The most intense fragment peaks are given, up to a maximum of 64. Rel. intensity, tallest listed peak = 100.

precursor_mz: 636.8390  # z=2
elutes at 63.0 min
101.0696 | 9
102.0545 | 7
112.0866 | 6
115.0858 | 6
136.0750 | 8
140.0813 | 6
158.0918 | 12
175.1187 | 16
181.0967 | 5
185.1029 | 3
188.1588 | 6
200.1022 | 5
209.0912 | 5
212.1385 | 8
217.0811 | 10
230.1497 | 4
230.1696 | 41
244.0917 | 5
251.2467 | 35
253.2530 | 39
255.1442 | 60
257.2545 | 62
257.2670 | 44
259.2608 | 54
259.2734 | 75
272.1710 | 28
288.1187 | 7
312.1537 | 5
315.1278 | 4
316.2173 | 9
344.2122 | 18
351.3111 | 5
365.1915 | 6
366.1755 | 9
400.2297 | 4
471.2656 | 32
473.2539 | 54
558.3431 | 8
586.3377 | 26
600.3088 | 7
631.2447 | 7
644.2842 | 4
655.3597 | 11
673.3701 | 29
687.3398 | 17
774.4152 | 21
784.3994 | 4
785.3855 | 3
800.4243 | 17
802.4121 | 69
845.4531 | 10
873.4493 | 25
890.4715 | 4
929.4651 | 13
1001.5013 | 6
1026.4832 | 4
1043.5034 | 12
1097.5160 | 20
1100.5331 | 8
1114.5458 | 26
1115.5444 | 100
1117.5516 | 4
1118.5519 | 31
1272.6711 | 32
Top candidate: [+229.1629]-NEISEAQPR (99%)
Mods: a TMT 6/10/11-plex tag on the N-terminus | Theoretical neutral mass: 1271.6673 Da | Mass error: -3.0 ppm | Share of listed intensity explained: 49% | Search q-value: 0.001 | Source protein: MAM domain-containing protein (MGAL_10B031154, A0A8B6F5U6) | Protein positions: 22-30 | Organism: Mytilus galloprovincialis | Observed mass: 1271.663 Da | Order taken from the database: none
Peak annotations: immonium Q 101.07 | immonium E 102.05 | immonium R-NH3 112.09 | y_1-NH3 158.09 | y_1 175.12 | whole tag 230.17 | y_2-NH3 255.14 | y_2 272.17 | internal SEA 288.12 | a_1 316.22 | b_1 344.21 | y_3 400.23 | y_4 471.27 | b_2 473.25 | a_3 558.34 | b_3 586.34 | y_5 600.31 | b_4-H2O 655.36 | b_4 673.37 | y_6 687.34 | a_5 774.42 | b_5-H2O 784.40 | b_5-NH3 785.39 | y_7 800.42 | b_5 802.41 | a_6 845.45 | b_6 873.45 | y_8 929.47 | b_7 1001.50 | parent 1272.67

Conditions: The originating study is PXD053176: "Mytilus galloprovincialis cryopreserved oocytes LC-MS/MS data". The sample was sourced from Mytilus galloprovincialis. Proteins were digested with trypsin. Run on LTQ Orbitrap Elite.